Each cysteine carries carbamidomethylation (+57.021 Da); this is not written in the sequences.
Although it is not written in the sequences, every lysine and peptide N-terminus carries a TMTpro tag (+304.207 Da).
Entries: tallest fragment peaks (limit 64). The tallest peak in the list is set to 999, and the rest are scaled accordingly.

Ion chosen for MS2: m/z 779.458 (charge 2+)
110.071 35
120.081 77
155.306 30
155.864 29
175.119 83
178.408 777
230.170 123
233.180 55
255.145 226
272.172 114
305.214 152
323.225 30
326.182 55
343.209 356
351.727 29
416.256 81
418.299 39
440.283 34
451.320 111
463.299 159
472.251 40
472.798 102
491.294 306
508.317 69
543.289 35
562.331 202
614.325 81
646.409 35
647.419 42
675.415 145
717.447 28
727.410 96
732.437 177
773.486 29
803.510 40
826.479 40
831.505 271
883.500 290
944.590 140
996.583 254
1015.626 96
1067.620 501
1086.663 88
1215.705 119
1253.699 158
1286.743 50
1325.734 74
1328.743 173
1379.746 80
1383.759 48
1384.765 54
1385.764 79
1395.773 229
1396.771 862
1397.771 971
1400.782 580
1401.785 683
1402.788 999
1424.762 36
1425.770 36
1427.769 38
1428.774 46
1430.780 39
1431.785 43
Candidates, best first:
#1 WALGVIAAEAPR (confidence 0.99)
Chemical formula: C66[13C]7H117N17[15N]2O18
Calculated monoisotopic mass: 1556.9000 Da
Bond coverage: 11 of 11
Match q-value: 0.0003
Precursor neutral mass: 1556.901 Da
Ion assignments:
110.071 35 ?
120.081 77 ?
155.306 30 ?
155.864 29 ?
175.119 83 y1
178.408 777 ?
230.170 123 ?
233.180 55 ?
255.145 226 y2-NH3
272.172 114 y2
305.214 152 intact tag
323.225 30 ?
326.182 55 y3-NH3
343.209 356 y3
351.727 29 ?
416.256 81 ?
418.299 39 ?
440.283 34 ?
451.320 111 ?
463.299 159 a1
472.251 40 y4
472.798 102 ?
491.294 306 b1
508.317 69 ?
543.289 35 y5
562.331 202 b2
614.325 81 y6
646.409 35 ?
647.419 42 a3
675.415 145 b3
717.447 28 ?
727.410 96 y7
732.437 177 b4
773.486 29 ?
803.510 40 a5
826.479 40 y8
831.505 271 b5
883.500 290 y9
944.590 140 b6
996.583 254 y10
1015.626 96 b7
1067.620 501 y11
1086.663 88 b8
1215.705 119 b9
1253.699 158 ?
1286.743 50 b10
1325.734 74 ?
1328.743 173 ?
1379.746 80 ?
1383.759 48 ?
1384.765 54 ?
1385.764 79 ?
1395.773 229 ?
1396.771 862 ?
1397.771 971 ?
1400.782 580 ?
1401.785 683 ?
1402.788 999 ?
1424.762 36 ?
1425.770 36 ?
1427.769 38 ?
1428.774 46 ?
1430.780 39 ?
1431.785 43 ?

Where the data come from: Sample organism: Homo sapiens. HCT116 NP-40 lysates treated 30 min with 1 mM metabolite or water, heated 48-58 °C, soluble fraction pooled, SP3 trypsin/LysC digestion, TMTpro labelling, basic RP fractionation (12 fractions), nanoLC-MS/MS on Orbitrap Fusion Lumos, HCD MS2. Conditions of this sample: strain: HCT116; material: cell lysate; extract: soluble fraction after 48-58 °C heat gradient; multiplexed treatments: water control, O-acetyl-ADP-ribose, ADP-ribose, nicotinamide, NAD, AMP (1 mM each). The sample was digested using trypsin. For these measurements the instrument was Orbitrap Fusion Lumos and fragmentation was done by HCD.